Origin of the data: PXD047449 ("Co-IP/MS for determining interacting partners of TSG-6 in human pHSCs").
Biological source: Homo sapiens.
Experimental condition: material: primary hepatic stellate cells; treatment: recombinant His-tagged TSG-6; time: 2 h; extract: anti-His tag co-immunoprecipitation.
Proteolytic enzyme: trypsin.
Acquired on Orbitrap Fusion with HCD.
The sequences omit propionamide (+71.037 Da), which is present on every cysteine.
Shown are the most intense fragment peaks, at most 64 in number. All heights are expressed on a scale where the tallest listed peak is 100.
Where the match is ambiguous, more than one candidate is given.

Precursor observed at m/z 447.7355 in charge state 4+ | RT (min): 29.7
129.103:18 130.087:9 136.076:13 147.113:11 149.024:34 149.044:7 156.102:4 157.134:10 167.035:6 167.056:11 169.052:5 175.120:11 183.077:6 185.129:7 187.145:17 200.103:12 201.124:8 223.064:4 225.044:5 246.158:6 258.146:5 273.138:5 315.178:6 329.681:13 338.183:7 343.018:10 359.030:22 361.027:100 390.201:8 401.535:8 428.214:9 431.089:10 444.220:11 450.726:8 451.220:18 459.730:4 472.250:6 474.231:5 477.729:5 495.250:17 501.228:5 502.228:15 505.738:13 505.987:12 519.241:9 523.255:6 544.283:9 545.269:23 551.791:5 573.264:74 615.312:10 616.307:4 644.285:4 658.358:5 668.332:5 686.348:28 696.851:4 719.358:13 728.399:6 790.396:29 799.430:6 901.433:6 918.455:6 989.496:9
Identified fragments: {"y(1)+ +K": 147.113, "y(3)+ +NE": 390.201, "y(4)+ +E": 519.241, "y(5)+ +K[+72.0211]": 719.358, "y(6)+ +A": 790.396, "y(7)+ +Q": 918.455, "y(7)++": 459.730, "y(8)+ +A": 989.496, "y(8)++": 495.250, "y(9)++ +L": 551.791, "b(3)+ +ASR": 315.178, "b(4)+ +E": 444.220, "b(5)+ +E": 573.264, "b(6)+ +I": 686.348, "b(7)+ +L": 799.430, "y(1)-H2O+": 129.103, "y(1)-NH3+": 130.087, "y(2)-H2O+": 258.146, "y(4)-H2O+": 501.228, "y(7)-NH3+": 901.433, "y(7)-H2O++": 450.726, "y(7)-NH3++": 451.220, "b(6)-H2O+": 668.332, "a(5)+": 545.269, "a(6)+": 658.358, "int(SREE)": 502.228}
Call: ASREEILAQAK[+72.0211]ENEK (75%)
Measured neutral mass: 1786.913 Da